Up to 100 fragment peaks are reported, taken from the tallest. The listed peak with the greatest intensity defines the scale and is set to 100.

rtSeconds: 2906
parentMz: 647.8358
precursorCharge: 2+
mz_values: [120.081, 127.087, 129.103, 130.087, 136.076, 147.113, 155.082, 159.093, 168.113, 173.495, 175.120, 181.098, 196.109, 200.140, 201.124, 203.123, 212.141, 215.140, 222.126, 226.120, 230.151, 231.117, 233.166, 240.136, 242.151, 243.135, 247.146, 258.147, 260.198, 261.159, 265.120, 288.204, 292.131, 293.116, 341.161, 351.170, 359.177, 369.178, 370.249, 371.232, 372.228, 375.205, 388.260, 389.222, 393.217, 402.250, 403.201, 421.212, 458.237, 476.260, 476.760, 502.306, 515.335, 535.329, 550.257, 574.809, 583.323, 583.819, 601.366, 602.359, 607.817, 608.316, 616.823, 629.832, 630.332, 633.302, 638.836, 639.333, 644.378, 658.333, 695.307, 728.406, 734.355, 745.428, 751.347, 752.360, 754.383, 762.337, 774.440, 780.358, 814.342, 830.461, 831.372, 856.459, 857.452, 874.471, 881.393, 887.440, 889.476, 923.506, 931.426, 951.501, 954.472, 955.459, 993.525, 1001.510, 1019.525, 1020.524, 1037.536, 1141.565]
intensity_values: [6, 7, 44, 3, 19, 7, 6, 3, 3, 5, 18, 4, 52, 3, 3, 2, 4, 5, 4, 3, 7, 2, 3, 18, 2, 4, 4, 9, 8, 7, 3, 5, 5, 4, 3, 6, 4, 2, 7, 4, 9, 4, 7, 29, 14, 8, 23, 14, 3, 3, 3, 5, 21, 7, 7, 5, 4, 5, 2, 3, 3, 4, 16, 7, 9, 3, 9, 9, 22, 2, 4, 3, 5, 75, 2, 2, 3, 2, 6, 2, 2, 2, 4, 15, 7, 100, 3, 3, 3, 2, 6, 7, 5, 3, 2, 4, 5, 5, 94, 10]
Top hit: [+27.9949]-TKYETELNLR (probable)
Formula: C56H91N15O20 | Theoretical neutral mass: 1293.6565 Da | Explained intensity: 57% | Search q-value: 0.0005 | Order not shown by the fragments: none
Explained peaks: immonium Y (136.08), y1 (175.12), int. EL-CO (215.14), a2 (230.15), b2-H2O (240.14), int. EL (243.14), b2 (258.15), int. YE-CO (265.12), y2 (288.20), int. YE (293.12), a3 (393.22), y3 (402.25), b3-H2O (403.20), b3 (421.21), y4 (515.34), b4 (550.26), y9-NH3 2+ (574.81), y9 2+ (583.32), y9 2+ isotope (583.82), precursor-H2O 2+ (638.84), precursor-NH3 2+ (639.33), y5 (644.38), y6-NH3 (728.41), y6 (745.43), b6-H2O (762.34), y7-H2O (856.46), y7-NH3 (857.45), y7 (874.47), y8-H2O (1019.53), y8-H2O isotope (1020.52), y8 (1037.54)

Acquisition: Biological source: Sus scrofa. Conditions of this sample: material: vocal fold; treatment: decellularized. The sample was digested using trypsin. The data come from Orbitrap Fusion.